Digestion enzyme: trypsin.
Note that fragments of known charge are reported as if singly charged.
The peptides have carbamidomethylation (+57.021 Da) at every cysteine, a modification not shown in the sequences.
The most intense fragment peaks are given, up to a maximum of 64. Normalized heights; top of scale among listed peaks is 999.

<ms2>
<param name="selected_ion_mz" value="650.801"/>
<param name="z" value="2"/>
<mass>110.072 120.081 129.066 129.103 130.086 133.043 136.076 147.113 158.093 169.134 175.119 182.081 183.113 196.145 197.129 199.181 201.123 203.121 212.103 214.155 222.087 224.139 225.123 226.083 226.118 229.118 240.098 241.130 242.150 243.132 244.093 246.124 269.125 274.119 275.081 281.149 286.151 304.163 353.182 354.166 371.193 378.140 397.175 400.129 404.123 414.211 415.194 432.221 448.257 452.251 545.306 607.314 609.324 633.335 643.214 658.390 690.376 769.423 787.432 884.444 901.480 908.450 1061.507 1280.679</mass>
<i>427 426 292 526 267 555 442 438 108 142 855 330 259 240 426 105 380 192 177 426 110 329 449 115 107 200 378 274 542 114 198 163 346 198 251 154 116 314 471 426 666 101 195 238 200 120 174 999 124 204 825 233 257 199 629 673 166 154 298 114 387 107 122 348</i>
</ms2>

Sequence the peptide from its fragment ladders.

Precursor (2+) at m/z 650.801: neutral mass 1299.587 Da.

From a start of water plus a proton (19.018), the y ions read from the C-terminal end:
y1 175.119: +156.101 = R
y2 304.163: +129.044 = E
y3 432.221: +128.058 = Q
y4 545.306: +113.085 = L/I
y5 658.390: +113.084 = L/I
y6 787.432: +129.042 = E
y7 901.480: +114.048 = N
y8 1061.507: +160.027 = C(+57.02)
Interval from the last y ion to the full peptide (MH+): 239.09 = an open gap

b series from the N-terminal end, starting value H+ (1.007):
b(n) 240.098: +239.091 = an open gap
b(n) 400.129: +160.031 = C(+57.02)
b(n) 643.214: +243.085 = possibly D + Q, or E + N, or G + W (order not shown)

Combined: [gap 239.091]CNELLQER. These steps give only the mass of each gap. Each L may be isoleucine.

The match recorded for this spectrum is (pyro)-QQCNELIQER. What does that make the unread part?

239.091 = (pyro)-QQ (calculated 239.091)
The peptide's calculated mass is 1299.588 Da.

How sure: confident, 99%
Assignments: 175.119 [y1], 304.163 [y2], 432.221 [y3], 545.306 [y4], 658.390 [y5], 787.432 [y6], 901.480 [y7], 1061.507 [y8], 240.098 [b2], 400.129 [b3], 643.214 [b5], 158.093 [y1-NH3], 286.151 [y2-H2O], 414.211 [y3-H2O], 415.194 [y3-NH3], 769.423 [y6-H2O], 884.444 [y7-NH3], 222.087 [b2-H2O], 212.103 [a2], 353.182 [int IQE-H2O], 371.193 [int IQE], 404.123 [int CNE], 133.043 [imm C(cam)]